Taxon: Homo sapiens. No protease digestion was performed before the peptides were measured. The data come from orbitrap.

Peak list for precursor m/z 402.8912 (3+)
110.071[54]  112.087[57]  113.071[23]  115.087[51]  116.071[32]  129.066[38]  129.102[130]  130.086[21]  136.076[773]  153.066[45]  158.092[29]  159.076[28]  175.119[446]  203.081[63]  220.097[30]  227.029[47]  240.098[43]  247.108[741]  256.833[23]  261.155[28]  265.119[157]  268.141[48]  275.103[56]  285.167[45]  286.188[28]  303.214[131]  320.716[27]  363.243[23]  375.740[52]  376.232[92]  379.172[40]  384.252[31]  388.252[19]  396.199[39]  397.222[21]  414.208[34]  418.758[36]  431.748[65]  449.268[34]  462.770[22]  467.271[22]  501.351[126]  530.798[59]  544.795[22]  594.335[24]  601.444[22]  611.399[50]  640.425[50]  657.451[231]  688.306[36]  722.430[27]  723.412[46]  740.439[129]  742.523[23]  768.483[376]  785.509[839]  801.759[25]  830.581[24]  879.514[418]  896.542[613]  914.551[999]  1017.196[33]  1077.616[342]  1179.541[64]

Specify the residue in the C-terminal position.
R (arginine).

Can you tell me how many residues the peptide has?
Number of residues: 9.

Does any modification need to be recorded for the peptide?
Modifications to report: none.

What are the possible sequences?
EYEQRVVKR
Conf.: 99%

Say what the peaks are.
y7: 914.551
y6: 785.509
imm(Y): 136.076
y7-H2O: 896.542
y1: 175.119
y6-NH3: 768.483
y8: 1077.616
y5: 657.451
a2: 265.119
y2: 303.214
y4: 501.351
y8-NH3++: 530.798
imm(R-NH3): 112.087
b2-H2O: 275.103
y5-NH3: 640.425
internal QR: 285.167
internal EQR-H2O: 396.199
b5-H2O: 688.306
internal EQR: 414.208
y7-NH3++: 449.268
y1-NH3: 158.092
y2-NH3: 286.188
y5-NH3++: 320.716

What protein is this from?
Microtubule-actin cross-linking factor 1, isoforms 1/2/3/4/5 (MACF1, Q9UPN3), residues 1062 to 1070.

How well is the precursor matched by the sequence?
Theoretical m/z 402.8912; mass error +0.1 ppm.